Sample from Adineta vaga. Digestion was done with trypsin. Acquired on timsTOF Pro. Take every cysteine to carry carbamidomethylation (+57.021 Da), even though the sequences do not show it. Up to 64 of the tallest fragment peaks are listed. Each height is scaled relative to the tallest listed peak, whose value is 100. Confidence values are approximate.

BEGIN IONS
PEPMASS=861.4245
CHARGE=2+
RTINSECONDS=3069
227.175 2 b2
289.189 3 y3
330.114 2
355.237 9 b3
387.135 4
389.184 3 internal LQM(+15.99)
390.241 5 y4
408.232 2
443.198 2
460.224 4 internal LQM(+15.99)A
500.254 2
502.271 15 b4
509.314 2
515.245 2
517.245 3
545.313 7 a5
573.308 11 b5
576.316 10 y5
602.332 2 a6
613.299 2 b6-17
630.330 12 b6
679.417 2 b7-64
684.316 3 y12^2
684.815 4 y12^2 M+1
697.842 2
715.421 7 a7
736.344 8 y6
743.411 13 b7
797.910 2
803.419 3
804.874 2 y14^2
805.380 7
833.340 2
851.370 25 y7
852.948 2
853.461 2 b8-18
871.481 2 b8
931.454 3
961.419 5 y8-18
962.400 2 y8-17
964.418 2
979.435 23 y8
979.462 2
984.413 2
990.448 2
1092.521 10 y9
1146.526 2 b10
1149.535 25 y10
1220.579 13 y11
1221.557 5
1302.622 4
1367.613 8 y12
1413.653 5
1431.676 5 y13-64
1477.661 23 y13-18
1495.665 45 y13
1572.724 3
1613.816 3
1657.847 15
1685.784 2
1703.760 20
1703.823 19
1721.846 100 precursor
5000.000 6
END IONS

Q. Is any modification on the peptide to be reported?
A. Yes, it bears oxidation on M4.

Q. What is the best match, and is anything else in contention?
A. LLQM(+15.99)AGIQDCWTAAK, probability 0.99

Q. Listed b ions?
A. b2, b3, b4, b5, b6, b7, b8 and b10.